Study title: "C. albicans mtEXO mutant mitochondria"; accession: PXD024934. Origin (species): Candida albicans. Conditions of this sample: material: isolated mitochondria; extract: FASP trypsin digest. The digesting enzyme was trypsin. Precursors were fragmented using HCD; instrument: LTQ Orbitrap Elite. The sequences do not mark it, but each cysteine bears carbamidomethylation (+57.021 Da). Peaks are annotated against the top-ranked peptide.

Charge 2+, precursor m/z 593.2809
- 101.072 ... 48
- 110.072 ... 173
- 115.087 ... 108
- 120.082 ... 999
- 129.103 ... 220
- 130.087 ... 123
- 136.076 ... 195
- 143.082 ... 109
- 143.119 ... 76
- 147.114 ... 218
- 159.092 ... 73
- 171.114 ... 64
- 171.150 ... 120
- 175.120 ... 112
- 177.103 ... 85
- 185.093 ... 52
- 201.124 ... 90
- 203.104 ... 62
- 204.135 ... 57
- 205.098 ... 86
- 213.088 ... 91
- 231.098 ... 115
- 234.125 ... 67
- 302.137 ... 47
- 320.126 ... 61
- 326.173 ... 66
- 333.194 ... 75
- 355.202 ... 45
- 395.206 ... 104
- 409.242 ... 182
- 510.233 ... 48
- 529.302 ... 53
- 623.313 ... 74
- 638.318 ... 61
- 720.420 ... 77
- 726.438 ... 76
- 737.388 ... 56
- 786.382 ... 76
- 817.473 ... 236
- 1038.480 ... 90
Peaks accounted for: {"y1": 147.11, "y5": 638.32, "y6": 737.39, "y9": 1038.48, "b2": 205.10, "b3": 320.13, "y1-H2O": 129.10, "y1-NH3": 130.09, "a2": 177.10, "imm(F)": 120.08, "imm(Y)": 136.08}
Ranked matches:
* FGDEVNDYVK - 0.99
Mods: none; Formula: C53H76N12O19; Monoisotopic mass: 1184.5350 Da; Mass error: +10.3 ppm; Backbone bonds with an ion: 6 of 9; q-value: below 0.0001; Protein match: Dihydroorotate dehydrogenase (quinone), mitochondrial (URA9, Q874I4); Residues whose order the peaks leave open: N6-V9